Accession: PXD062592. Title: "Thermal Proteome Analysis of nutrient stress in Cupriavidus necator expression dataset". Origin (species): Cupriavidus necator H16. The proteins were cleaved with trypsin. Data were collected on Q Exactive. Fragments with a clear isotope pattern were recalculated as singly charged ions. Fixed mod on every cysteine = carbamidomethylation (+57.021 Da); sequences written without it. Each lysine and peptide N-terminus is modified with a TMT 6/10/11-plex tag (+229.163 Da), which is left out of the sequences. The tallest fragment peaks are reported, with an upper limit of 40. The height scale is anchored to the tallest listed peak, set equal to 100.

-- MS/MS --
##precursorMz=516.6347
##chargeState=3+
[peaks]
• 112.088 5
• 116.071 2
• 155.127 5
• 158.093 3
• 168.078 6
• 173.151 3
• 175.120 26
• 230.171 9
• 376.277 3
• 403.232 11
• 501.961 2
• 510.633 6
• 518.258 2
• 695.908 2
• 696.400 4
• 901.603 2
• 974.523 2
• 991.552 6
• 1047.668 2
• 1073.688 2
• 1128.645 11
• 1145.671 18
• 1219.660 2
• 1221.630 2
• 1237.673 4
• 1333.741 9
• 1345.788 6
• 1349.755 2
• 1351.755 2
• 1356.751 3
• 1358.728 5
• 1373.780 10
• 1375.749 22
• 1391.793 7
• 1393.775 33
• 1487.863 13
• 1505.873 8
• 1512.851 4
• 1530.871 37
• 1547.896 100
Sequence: GTKREDVER (99%)
Modifications: only the fixed ones
Calculated mass: 1546.8833 Da
Organism: Cupriavidus necator
Neutral mass: 1546.882 Da
Order not shown by the fragments: G1-R4, V7-E8
Identified fragments: 175.120 -> y_1, 403.232 -> y_3, 518.258 -> y_4, 901.603 -> b_4, 1145.671 -> b_6, 1373.780 -> b_8, 158.093 -> y_1-NH3, 1128.645 -> b_6-NH3, 1356.751 -> b_8-NH3, 1345.788 -> a_8, 510.633 -> parent-H2O+++, 1547.896 -> parent, 112.088 -> Imm-R-NH3, 230.171 -> whole tag